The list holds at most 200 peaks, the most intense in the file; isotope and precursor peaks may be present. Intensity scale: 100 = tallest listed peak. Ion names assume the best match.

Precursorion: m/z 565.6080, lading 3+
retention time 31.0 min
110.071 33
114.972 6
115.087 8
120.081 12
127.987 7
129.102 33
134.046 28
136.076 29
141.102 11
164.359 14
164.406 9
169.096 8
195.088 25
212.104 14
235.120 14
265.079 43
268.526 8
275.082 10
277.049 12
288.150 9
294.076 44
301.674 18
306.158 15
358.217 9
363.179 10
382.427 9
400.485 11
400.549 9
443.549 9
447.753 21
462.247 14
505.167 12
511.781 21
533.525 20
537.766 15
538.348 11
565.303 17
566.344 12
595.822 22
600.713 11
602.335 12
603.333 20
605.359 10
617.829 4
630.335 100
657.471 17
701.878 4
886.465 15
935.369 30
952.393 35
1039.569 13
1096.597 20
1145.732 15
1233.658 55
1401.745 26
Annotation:
134.046: y1 +D
294.076: y2 +C(+57.02)
505.167: y4 +PN
952.393: y7 +YRQ
169.096: b2 +AP
306.158: b3 +H
363.179: b4 +G
630.335: b7 +PGL
595.822: b11 2+
1401.745: b13 +PN
935.369: y7-NH3
288.150: b3-H2O
141.102: a2
195.088: internal HG
212.104: internal PN
235.120: internal PH
275.082: internal NC(+57.02)
110.071: imm H
136.076: imm Y
Peptide: APHGPGLIYRQPNC(+57.02)D 99%
Formula: C73H111N23O22S
Theoretical neutral mass: 1693.7995 Da
Explained intensity: 47%
Bond coverage: 8 of 14
Neutral mass: 1693.802 Da
Residues whose order the peaks leave open: A1-P2, P5-L7, Y9-Q11, P12-N13

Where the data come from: Species of origin: Homo sapiens. Digestion protocol: none (no protease). Analysis was carried out on Q Exactive.